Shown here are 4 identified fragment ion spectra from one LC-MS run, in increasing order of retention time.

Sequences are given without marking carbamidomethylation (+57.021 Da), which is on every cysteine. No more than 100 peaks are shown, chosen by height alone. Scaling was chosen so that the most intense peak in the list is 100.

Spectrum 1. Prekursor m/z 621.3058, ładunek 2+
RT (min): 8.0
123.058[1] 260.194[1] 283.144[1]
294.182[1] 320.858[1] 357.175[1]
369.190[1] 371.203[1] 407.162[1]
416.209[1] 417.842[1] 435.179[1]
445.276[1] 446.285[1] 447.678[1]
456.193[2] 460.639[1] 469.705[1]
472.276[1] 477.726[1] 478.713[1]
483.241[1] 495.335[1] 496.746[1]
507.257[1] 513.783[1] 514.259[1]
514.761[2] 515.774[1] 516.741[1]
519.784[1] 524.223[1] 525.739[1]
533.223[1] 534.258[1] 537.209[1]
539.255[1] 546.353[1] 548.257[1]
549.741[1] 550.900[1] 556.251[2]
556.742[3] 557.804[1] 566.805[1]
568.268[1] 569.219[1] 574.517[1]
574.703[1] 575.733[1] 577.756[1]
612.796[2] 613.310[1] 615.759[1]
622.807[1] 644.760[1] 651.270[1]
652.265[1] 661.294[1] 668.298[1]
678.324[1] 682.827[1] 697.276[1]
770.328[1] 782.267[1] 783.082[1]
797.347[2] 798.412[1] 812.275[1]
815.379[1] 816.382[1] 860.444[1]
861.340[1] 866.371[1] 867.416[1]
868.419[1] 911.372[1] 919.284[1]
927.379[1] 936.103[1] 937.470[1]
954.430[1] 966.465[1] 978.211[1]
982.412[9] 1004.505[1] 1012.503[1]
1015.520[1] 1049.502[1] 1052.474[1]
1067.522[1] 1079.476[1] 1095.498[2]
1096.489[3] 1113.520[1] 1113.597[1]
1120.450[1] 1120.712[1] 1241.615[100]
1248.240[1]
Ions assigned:
m/z 260.194: y2
m/z 445.276: y4
m/z 514.259: y8++
m/z 371.203: b3
m/z 668.298: b5
m/z 911.372: b7
m/z 456.193: b7++
m/z 982.412: b8
m/z 1095.498: b9
m/z 548.257: b9++
m/z 651.270: b5-NH3
m/z 447.678: b7-NH3++
m/z 539.255: b9-H2O++
m/z 612.796: p-NH3++
Call: VDRHCENALK
Conf.: highly likely, 90%
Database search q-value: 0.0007
Protein: O-succinylhomoserine sulfhydrylase (metZ, A5FJU8)
Measured neutral mass: 1240.597 Da

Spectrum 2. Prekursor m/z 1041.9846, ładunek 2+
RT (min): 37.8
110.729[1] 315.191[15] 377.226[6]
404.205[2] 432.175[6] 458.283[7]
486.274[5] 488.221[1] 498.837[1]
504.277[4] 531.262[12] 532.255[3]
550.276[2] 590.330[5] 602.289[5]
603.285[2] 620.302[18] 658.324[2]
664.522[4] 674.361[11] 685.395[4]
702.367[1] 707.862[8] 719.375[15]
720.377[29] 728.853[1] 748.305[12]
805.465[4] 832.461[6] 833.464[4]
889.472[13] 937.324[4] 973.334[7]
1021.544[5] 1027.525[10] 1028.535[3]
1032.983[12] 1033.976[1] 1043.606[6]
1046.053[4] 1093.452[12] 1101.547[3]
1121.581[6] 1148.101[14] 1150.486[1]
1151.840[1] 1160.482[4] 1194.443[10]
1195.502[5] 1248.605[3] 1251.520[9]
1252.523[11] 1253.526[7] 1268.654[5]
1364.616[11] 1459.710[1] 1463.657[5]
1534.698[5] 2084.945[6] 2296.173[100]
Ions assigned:
m/z 1093.452: y10
m/z 1251.520: y12
m/z 1364.616: y13
m/z 1463.657: y14
m/z 1534.698: y15
m/z 620.302: b6
m/z 719.375: b7
m/z 832.461: b8
m/z 889.472: b9
m/z 1248.605: b12
m/z 531.262: b5-H2O
m/z 602.289: b6-H2O
m/z 603.285: b6-NH3
m/z 1101.547: b11-H2O
m/z 1032.983: p-H2O++
m/z 833.464: b8 13C
m/z 1252.523: y12 13C
m/z 1253.526: y12 13C2
Call: TNVSFAVLGTEESCTGDPAK
Conf.: highly likely, 90%
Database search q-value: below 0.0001
Measured neutral mass: 2081.955 Da

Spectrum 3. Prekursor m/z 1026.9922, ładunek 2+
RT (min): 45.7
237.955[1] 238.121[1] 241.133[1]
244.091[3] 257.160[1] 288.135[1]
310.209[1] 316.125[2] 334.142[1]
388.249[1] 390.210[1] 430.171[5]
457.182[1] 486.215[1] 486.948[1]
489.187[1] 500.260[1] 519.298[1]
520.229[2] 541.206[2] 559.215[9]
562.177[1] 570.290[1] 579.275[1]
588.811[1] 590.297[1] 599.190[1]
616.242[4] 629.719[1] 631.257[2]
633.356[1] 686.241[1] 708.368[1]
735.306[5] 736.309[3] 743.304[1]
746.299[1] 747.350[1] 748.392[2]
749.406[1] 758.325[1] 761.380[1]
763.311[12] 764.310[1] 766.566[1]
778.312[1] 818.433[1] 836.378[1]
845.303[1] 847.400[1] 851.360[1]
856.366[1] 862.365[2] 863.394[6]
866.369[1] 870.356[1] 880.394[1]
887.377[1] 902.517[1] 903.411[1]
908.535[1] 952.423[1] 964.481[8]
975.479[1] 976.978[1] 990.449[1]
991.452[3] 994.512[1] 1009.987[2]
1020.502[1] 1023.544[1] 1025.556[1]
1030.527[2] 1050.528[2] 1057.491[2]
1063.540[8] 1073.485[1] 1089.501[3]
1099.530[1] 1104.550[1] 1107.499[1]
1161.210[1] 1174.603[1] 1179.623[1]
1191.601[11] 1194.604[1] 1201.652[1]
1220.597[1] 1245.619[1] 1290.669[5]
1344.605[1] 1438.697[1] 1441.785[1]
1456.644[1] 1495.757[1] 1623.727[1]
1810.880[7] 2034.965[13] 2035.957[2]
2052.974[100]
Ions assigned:
m/z 388.249: y3
m/z 519.298: y4
m/z 748.392: y6
m/z 964.481: y8
m/z 1063.540: y9
m/z 1191.601: y10
m/z 1290.669: y11
m/z 244.091: b2
m/z 430.171: b3
m/z 559.215: b4
m/z 616.242: b5
m/z 763.311: b6
m/z 862.365: b7
m/z 990.449: b8
m/z 1089.501: b9
m/z 257.160: y2-H2O
m/z 541.206: b4-H2O
m/z 735.306: a6
m/z 2052.974: p
m/z 736.309: a6 13C
m/z 764.310: b6 13C
Call: NEWEGFVQVTDTQMLQK
Conf.: almost certain, 99%
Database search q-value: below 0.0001
Protein: oxoglutarate dehydrogenase (succinyl-transferring) (SAMN05444388_101694, A0A1M6QCM0)
Measured neutral mass: 2051.970 Da

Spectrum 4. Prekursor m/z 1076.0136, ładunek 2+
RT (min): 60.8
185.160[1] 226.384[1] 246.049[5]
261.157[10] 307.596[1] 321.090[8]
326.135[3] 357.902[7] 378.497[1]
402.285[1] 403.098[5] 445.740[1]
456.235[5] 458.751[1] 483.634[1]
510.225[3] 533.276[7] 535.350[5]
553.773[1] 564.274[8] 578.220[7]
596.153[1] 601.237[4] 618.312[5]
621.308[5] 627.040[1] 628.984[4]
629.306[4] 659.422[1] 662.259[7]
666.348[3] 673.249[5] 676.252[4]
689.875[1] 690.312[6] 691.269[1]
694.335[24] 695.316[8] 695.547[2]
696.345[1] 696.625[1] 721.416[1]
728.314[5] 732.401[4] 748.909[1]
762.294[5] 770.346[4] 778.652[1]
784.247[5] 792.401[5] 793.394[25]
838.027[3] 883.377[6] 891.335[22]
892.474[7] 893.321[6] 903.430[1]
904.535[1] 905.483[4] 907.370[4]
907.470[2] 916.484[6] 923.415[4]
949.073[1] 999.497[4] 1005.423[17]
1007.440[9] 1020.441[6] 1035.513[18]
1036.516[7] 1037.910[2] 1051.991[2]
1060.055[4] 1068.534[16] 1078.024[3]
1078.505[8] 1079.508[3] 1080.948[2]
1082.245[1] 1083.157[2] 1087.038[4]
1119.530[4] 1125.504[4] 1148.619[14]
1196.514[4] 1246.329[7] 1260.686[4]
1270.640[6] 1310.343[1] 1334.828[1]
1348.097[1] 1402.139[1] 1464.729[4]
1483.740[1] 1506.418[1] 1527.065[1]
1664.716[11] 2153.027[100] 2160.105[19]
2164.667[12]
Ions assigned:
m/z 564.274: y4
m/z 792.401: y6
m/z 905.483: y7
m/z 1260.686: y10
m/z 691.269: b6
m/z 762.294: b7
m/z 891.335: b8
m/z 673.249: b6-H2O
Call: VDM(ox)VDDAELLELVEM(ox)EIR
Conf.: highly likely, 90%
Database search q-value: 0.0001
Protein: Elongation factor Tu (tuf, A5FIJ9)
Measured neutral mass: 2150.013 Da

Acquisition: Taxonomy: Flavobacterium johnsoniae. The peptides come from proteins digested with trypsin. Spectrometer: timsTOF Pro.